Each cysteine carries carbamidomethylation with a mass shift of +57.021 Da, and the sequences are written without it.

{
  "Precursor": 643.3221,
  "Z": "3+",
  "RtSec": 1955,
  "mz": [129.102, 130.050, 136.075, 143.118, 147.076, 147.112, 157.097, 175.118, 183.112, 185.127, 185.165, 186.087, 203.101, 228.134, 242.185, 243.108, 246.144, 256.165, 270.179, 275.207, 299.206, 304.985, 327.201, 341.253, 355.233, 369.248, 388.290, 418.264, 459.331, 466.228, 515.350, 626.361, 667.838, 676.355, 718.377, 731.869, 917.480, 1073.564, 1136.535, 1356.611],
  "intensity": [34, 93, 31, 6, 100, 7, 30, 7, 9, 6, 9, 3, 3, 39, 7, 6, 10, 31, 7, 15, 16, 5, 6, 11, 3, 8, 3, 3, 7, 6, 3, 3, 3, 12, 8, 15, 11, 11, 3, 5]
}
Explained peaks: 147.08 -> y1+ +Q, 246.14 -> y2+ +V, 466.23 -> y4+ +YG, 157.10 -> b2+ +VG, 228.13 -> b3+ +A, 327.20 -> b4+ +V, 667.84 -> b14++, 731.87 -> b15++ +Q, 130.05 -> y1-NH3+, 129.10 -> a2+, 299.21 -> a4+, 186.09 -> internal NA, 243.11 -> internal GGQ, 136.08 -> imm. Y
Sequence: VGAVNADKHQSLGGQYGVQ
Conf.: strong, 90%
Modifications: none; Formula: C82H130N26O28; Explained intensity: 66%; Source protein: Protein disulfide-isomerase A6 (Pdia6, Q922R8); Position in protein: 78-96; Observed mass: 1926.944 Da

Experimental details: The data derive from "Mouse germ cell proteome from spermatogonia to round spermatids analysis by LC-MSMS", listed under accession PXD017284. The sample analysed here came from Mus musculus. Proteolytic enzyme: trypsin. Spectra were recorded on Q Exactive HF using HCD fragmentation.